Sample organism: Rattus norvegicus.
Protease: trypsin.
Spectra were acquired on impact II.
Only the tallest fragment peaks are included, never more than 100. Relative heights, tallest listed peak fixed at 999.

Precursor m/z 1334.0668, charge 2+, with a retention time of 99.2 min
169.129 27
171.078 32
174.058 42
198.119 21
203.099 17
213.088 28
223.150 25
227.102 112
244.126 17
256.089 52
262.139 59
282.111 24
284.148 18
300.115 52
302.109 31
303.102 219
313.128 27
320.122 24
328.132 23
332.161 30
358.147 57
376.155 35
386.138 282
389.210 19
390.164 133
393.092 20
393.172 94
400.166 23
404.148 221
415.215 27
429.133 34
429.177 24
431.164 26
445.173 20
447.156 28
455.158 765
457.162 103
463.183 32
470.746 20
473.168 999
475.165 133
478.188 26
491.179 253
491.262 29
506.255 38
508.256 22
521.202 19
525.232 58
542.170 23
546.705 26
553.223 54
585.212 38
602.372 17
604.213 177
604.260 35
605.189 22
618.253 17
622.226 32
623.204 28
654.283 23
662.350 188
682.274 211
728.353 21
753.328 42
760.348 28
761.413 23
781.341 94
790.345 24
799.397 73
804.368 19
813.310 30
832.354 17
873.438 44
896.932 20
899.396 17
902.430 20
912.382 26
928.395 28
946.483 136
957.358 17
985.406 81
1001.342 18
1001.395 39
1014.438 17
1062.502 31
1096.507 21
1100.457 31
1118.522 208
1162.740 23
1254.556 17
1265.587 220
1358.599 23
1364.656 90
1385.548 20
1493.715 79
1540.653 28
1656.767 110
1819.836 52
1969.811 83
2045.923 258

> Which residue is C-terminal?
K (lysine).

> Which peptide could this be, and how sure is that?
[+42.0106]-METSMPEYYEVFGDFHGVLMDK
Certainty: high, 99%

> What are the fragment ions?
- b1, 174.058
- internal-PE, 227.102
- y2-H2O, 244.126
- y2, 262.139
- b2, 303.102
- internal-FGD, 320.122
- a3, 376.155
- b3-H2O, 386.138
- internal-PEY, 390.164
- b3, 404.148
- internal-SMPE, 445.173
- a4, 463.183
- b4-H2O, 473.168
- b4, 491.179
- y4, 506.255
- internal-MPEY, 521.202
- b5-H2O, 604.213
- b5, 622.226
- y6, 662.350
- internal-PEYYE, 682.274
- internal-PEYYEV, 781.341
- y8, 946.483
- y10, 1118.522
- y11, 1265.587
- y12, 1364.656
- y13, 1493.715
- y14, 1656.767
- y15, 1819.836
- y17, 2045.923

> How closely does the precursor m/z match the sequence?
Referenced to the computed m/z of 1334.0762, the error is -7.1 ppm.

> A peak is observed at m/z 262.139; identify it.
m/z 262.139 = y2; the last 2 residues (DK), charge 1+.

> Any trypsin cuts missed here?
No missed cleavages.

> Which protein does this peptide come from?
Sulfotransferase 1E1 (Sult1e1, P52844), residues 1 to 22.